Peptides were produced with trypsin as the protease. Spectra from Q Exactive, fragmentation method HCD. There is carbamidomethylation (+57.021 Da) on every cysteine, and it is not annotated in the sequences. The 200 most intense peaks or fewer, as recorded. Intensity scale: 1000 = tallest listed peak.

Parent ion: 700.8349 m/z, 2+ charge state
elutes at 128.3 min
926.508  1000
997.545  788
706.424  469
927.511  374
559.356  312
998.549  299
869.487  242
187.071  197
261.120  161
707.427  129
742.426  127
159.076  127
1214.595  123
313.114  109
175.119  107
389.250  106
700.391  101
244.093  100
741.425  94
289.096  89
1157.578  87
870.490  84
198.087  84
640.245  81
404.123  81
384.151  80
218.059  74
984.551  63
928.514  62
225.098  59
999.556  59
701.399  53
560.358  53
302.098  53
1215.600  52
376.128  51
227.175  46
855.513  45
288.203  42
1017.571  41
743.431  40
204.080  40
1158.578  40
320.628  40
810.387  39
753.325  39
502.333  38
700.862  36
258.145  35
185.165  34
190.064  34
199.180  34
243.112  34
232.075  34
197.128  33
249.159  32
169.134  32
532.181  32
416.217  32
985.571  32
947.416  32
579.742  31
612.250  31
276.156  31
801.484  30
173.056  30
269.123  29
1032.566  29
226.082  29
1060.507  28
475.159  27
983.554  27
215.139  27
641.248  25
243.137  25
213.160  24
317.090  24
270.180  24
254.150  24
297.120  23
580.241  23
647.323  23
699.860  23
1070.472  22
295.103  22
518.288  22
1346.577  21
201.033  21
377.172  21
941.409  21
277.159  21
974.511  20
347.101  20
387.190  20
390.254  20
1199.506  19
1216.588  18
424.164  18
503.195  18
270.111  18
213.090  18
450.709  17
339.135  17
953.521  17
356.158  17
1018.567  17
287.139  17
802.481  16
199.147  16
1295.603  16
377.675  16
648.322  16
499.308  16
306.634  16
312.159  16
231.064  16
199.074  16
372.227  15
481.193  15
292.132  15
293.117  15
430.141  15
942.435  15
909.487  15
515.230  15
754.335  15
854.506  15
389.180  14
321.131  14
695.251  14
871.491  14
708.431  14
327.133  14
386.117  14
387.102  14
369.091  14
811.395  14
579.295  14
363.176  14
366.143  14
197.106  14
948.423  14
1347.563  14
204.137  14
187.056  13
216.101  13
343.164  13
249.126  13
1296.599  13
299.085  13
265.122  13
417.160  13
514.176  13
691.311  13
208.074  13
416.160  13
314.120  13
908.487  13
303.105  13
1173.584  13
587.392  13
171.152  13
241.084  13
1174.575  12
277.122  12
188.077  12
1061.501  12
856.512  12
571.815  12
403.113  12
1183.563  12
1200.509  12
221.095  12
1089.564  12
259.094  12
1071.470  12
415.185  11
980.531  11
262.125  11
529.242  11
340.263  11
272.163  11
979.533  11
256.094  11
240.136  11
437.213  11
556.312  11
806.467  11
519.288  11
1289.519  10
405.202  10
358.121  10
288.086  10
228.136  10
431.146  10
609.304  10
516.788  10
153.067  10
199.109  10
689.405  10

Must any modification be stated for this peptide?
The answer is no.

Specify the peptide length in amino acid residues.
Residue count: 13.

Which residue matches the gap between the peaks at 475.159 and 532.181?
The spacing of 57.022 matches glycine (G), whose residue mass is 57.021.

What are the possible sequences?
{"DAGCAGYFGLTLR": "secure"}

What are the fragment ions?
159.076,a2
175.119,y1
187.071,b2
188.077,b2 isotope
190.064,internal GC-28
197.128,internal LT-18
204.080,internal CA-28
215.139,internal LT
216.101,a3
218.059,internal GC
226.082,b3-18
232.075,internal CA
244.093,b3
288.203,y2
289.096,internal AGC
372.227,y3-17
376.128,a4
389.250,y3
390.254,y3 isotope
404.123,b4
475.159,b5
502.333,y4
514.176,b6-18
532.181,b6
559.356,y5
560.358,y5 isotope
579.295,y10(2+)
695.251,b7
706.424,y6
707.427,y6 isotope
708.431,y6 2nd isotope
869.487,y7
870.490,y7 isotope
871.491,y7 2nd isotope
909.487,y8-17
926.508,y8
927.511,y8 isotope
928.514,y8 2nd isotope
979.533,y9-18
980.531,y9-18 isotope
997.545,y9
998.549,y9 isotope
999.556,y9 2nd isotope
1157.578,y10
1158.578,y10 isotope
1214.595,y11
1215.600,y11 isotope